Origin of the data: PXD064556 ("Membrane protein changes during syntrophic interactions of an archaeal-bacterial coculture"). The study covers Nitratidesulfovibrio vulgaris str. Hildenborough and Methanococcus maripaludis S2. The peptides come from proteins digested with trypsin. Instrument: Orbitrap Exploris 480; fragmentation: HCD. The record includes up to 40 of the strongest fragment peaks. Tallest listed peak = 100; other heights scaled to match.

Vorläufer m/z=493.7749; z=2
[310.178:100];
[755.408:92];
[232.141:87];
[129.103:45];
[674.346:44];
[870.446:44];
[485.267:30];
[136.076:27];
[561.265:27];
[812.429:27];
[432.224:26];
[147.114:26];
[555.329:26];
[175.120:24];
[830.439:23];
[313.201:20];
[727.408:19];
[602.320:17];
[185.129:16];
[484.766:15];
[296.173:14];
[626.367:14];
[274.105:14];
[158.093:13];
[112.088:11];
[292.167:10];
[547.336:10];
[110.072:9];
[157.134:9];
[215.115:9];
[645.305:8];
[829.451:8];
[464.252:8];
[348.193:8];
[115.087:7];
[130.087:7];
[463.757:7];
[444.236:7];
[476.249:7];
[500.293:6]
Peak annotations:
- 175.120: y1
- 232.141: y2
- 432.224: y4
- 561.265: y5
- 674.346: y6
- 830.439: y7
- 444.236: y8^2
- 313.201: b3
- 555.329: b5
- 626.367: b6
- 755.408: b7
- 812.429: b8
- 158.093: y1-NH3
- 215.115: y2-NH3
- 870.446: y8-NH3
- 296.173: b3-NH3
- 129.103: a2
- 727.408: a7
- 484.766: precursor-H2O^2
- 485.267: precursor-NH3^2
- 112.088: imm(R-NH3)
Candidate peptides: {"VGRLEAEGR": "99%"}
Calculated monoisotopic mass: 985.5305 Da; Mass error: +4.8 ppm; Intensity explained: 67%; Backbone bonds with an ion: 8 of 8; Organism: Nitratidesulfovibrio vulgaris; Measured neutral mass: 985.535 Da